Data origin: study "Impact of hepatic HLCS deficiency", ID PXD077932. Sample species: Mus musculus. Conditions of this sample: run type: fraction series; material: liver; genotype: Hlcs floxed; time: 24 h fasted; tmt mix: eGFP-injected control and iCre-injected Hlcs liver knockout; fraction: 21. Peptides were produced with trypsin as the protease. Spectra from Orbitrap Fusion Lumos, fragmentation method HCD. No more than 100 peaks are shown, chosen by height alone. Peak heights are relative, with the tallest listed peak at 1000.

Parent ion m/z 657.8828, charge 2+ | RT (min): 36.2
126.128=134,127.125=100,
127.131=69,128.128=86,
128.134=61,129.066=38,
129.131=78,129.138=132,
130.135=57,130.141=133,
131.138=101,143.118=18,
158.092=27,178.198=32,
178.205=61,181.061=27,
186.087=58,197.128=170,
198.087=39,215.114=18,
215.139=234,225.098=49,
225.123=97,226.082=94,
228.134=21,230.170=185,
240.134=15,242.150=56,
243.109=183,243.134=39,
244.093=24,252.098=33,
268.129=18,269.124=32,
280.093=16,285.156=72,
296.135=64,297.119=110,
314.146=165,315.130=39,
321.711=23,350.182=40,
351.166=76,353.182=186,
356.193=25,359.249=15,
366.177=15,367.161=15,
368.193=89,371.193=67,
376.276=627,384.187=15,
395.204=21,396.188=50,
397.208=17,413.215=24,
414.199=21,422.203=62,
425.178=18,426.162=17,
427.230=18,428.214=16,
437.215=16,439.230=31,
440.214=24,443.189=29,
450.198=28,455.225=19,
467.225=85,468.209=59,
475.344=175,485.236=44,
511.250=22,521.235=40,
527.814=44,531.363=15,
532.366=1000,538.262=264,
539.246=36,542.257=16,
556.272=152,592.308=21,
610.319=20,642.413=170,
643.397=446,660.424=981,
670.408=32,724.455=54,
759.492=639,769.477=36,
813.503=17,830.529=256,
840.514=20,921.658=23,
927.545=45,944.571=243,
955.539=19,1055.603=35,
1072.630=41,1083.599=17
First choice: EIQNAVQGVK[TMT6plex]
Assignment confidence: near certain, 99%
Also possible: none
Modifications: a TMT 6/10/11-plex tag on K10
Chemical formula: C54[13C]4H100N15[15N]O18
Calculated mass: 1313.7506 Da
Mass error: +0.3 ppm
Cleavages seen: 8 of 9
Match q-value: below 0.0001
Organism: Mus musculus
Order not shown by the fragments: E1-I2
Peak labels: reporter ion at 126.13, reporter ion at 127.13, reporter ion at 127.13, reporter ion at 128.13, reporter ion at 128.13, reporter ion at 129.13, reporter ion at 129.14, reporter ion at 130.14, reporter ion at 130.14, reporter ion at 131.14, NA-CO internal at 158.09, NA internal at 186.09, QN-CO internal at 215.11, a2 at 215.14, b2-H2O at 225.12, VQ internal at 228.13, tag ion at 230.17, IQ internal at 242.15, QN internal at 243.11, b2 at 243.13, NAV internal at 285.16, QNA internal at 314.15, b3-H2O at 353.18, IQN internal at 356.19, y1-NH3 at 359.25, b3 at 371.19, y1 at 376.28, QNAV internal at 413.22, IQNA internal at 427.23, b4-H2O at 467.23, b4-NH3 at 468.21, y2 at 475.34, b4 at 485.24, y3 at 532.37, b5-H2O at 538.26, b5-NH3 at 539.25, b5 at 556.27, y4-H2O at 642.41, y4-NH3 at 643.40, y4 at 660.42, y5 at 759.49, y6-NH3 at 813.50, y6 at 830.53, y7-NH3 at 927.55, y7 at 944.57, y8-NH3 at 1055.60, y8 at 1072.63